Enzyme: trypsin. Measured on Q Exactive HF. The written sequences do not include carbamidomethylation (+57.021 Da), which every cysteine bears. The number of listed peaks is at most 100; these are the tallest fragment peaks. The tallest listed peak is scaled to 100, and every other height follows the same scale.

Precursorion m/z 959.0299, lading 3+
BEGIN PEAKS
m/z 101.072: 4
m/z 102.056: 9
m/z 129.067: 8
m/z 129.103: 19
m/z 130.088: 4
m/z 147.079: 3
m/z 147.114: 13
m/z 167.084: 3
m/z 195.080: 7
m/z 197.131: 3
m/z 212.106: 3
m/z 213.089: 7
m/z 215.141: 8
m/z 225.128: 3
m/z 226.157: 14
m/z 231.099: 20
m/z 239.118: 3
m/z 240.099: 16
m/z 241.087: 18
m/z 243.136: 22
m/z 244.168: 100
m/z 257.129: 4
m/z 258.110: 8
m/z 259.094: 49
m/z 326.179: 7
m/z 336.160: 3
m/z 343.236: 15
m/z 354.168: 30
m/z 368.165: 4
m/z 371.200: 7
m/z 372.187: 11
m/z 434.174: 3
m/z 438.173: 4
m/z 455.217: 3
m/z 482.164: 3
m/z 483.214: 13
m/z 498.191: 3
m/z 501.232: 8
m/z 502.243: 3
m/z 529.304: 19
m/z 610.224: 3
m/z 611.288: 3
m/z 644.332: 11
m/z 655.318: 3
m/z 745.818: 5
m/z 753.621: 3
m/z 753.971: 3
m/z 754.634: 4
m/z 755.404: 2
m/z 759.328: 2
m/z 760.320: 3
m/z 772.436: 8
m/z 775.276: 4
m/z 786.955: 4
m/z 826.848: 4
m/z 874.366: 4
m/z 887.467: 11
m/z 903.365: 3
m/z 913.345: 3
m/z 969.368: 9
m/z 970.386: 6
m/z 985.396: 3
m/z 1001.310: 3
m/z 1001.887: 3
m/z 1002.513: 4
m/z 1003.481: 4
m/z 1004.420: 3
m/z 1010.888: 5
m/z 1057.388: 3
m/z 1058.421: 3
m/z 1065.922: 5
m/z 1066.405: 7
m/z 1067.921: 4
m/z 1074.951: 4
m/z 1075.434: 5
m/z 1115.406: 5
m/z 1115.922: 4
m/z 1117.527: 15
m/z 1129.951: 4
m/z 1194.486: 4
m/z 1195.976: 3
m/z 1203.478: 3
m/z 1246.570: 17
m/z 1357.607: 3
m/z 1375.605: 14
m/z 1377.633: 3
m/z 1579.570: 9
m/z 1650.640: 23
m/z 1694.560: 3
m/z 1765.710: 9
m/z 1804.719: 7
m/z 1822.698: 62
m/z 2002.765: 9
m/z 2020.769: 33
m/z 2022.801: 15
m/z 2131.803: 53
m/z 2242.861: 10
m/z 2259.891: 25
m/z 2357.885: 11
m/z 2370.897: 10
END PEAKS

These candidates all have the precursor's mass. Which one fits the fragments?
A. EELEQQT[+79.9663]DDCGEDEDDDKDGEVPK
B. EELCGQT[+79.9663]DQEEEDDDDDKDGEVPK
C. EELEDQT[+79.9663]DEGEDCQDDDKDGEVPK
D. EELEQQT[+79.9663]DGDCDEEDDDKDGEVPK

Answer: D
Matched fragment ions of the b and y series: 9 for A, 6 for B, 8 for C and 11 for D.

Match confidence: very strong
Identified fragments: 147.11 -> y1, 244.17 -> y2, 343.24 -> y3, 529.30 -> y5, 644.33 -> y6, 772.44 -> y7, 887.47 -> y8, 1117.53 -> y10, 1246.57 -> y11, 1375.61 -> y12, 745.82 -> y13²⁺, 1650.64 -> y14, 1765.71 -> y15, 1822.70 -> y16, 969.37 -> y17²⁺, 259.09 -> b2, 501.23 -> b4, 129.10 -> y1-H2O, 130.09 -> y1-NH3, 226.16 -> y2-H2O, 755.40 -> y7-NH3, 1357.61 -> y12-H2O, 1804.72 -> y16-H2O, 2020.77 -> y18-H3PO4, 1010.89 -> y18-H3PO4²⁺, 1115.41 -> y19-NH3²⁺, 2357.89 -> y20-NH3, 1203.48 -> y21-H3PO4²⁺, 241.09 -> b2-H2O, 354.17 -> b3-H2O, 483.21 -> b4-H2O, 102.06 -> a1, 231.10 -> a2, 197.13 -> int. VP, 215.14 -> int. EL-CO, 240.10 -> int. EQ-H2O, 243.14 -> int. EL, 258.11 -> int. EQ, 101.07 -> imm(Q)